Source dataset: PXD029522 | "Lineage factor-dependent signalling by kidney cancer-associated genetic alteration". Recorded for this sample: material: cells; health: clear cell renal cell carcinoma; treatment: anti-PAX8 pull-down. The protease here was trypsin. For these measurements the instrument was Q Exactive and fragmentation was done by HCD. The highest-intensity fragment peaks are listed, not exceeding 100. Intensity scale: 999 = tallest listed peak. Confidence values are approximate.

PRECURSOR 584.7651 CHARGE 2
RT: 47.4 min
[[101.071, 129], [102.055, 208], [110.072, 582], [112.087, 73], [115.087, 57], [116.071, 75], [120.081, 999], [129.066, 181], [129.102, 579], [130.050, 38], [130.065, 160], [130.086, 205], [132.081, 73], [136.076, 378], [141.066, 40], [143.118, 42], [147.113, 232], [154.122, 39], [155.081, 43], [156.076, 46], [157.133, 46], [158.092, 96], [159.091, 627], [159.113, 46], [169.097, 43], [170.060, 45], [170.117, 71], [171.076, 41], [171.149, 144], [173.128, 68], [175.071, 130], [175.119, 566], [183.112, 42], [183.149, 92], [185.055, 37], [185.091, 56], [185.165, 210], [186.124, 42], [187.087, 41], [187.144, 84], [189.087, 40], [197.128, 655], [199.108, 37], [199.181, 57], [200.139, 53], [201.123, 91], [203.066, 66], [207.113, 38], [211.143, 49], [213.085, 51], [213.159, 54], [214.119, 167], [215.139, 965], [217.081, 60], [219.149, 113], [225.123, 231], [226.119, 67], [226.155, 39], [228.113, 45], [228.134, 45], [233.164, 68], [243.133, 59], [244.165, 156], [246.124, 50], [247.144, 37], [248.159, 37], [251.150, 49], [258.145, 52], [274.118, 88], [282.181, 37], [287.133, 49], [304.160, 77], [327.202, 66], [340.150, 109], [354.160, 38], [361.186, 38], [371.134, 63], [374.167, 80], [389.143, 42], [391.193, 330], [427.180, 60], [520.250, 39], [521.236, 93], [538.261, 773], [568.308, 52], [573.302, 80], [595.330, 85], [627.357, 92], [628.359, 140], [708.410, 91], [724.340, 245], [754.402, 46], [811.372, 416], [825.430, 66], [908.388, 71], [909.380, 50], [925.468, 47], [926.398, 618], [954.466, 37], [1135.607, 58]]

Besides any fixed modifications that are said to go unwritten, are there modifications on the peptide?
Negative.

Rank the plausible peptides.
EIDSWFSER
Confidence: 99%

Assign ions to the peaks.
175.119 → y1 +R
304.160 → y2 +E
391.193 → y3 +S
538.261 → y4 +F
724.340 → y5 +W
811.372 → y6 +S
926.398 → y7 +D
520.250 → y8++ +I
243.133 → b2 +EI
158.092 → y1-NH3
287.133 → y2-NH3
374.167 → y3-NH3
521.236 → y4-NH3
354.160 → y5-NH3++
908.388 → y7-H2O
909.380 → y7-NH3
225.123 → b2-H2O
340.150 → b3-H2O
427.180 → b4-H2O
102.055 → a1
215.139 → a2
175.071 → internal DS-CO
185.055 → internal DS-H2O
189.087 → internal SE-CO
203.066 → internal DS
217.081 → internal SE
246.124 → internal SW-CO
274.118 → internal SW
371.134 → internal DSW-H2O
389.143 → internal DSW
112.087 → R-NH3 immonium
120.081 → F immonium
159.091 → W immonium

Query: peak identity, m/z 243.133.
The ion b2 accounts for m/z 243.133: the first 2 residues (EI), charge 1+.